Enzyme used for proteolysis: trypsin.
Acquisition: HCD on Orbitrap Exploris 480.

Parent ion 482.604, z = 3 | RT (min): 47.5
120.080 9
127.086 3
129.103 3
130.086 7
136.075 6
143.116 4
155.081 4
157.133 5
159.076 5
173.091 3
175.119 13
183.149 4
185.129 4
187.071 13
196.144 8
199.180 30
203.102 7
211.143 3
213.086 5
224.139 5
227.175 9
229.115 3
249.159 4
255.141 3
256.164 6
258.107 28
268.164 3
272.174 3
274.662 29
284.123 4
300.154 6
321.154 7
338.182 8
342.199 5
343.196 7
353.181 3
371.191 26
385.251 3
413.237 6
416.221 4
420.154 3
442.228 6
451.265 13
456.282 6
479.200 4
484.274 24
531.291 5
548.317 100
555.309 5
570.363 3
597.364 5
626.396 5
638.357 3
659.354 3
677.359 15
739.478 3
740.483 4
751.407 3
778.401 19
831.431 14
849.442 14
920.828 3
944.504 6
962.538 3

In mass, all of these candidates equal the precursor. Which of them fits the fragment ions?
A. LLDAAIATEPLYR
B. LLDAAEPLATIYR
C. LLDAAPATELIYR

A

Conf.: 0.99
Peaks accounted for: 175.12 = y1 | 338.18 = y2 | 451.27 = y3 | 548.32 = y4 | 274.66 = y4(2+) | 677.36 = y5 | 778.40 = y6 | 849.44 = y7 | 227.18 = b2 | 342.20 = b3 | 413.24 = b4 | 484.27 = b5 | 597.36 = b6 | 321.15 = y2-17 | 531.29 = y4-17 | 659.35 = y5-18 | 831.43 = y7-18 | 416.22 = y7-18(2+) | 199.18 = a2 | 456.28 = a5 | 155.08 = internal-AT-18 | 157.13 = internal-AI-28 | 159.08 = internal-DA-28 | 173.09 = internal-AT | 183.15 = internal-PL-28 | 185.13 = internal-AI | 187.07 = internal-DA | 211.14 = internal-PL | 229.12 = internal-LD | 256.16 = internal-AAI | 258.11 = internal-DAA | 300.15 = internal-LDA | 371.19 = internal-LDAA | 136.08 = imm. Y